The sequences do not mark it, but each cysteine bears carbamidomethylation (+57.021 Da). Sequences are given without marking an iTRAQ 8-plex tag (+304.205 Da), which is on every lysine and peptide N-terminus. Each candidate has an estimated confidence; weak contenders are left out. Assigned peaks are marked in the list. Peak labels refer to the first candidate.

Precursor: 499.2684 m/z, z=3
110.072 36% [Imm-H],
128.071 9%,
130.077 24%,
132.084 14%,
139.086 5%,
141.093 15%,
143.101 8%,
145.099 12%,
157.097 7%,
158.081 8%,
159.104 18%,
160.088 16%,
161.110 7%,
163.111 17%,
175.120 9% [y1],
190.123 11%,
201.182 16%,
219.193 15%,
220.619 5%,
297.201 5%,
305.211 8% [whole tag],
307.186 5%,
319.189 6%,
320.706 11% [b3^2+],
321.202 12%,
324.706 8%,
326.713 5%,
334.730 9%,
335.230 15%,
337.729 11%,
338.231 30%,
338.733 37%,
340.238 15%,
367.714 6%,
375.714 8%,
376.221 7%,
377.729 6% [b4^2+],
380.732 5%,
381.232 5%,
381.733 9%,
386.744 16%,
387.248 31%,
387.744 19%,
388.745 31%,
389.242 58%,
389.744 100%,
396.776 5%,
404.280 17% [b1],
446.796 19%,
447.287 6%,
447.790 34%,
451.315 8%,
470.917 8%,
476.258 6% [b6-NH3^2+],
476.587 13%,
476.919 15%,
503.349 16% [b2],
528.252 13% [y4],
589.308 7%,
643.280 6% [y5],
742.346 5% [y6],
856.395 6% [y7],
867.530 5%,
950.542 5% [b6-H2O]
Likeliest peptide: VVHNVDHSER
Estimated probability: 0.90
Mods: only the fixed ones | Chemical formula: C56[13C]7H102N21[15N]O20 | Monoisotopic mass: 1494.7846 Da | Mass error: -0.8 ppm | Intensity explained: 16% | Bonds covered: 7 of 9 | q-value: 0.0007 | Species: Penaeus vannamei | Measured neutral mass: 1494.783 Da | Order not shown by the fragments: H7-E9

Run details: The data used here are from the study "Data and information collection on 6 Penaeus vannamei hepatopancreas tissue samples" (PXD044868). Species sampled: Penaeus vannamei. The sample: material: hepatopancreas; treatment: white spot syndrome virus infection; time: 12 h post infection. The protease used was trypsin. What were the spectra measured on? Q Exactive HF.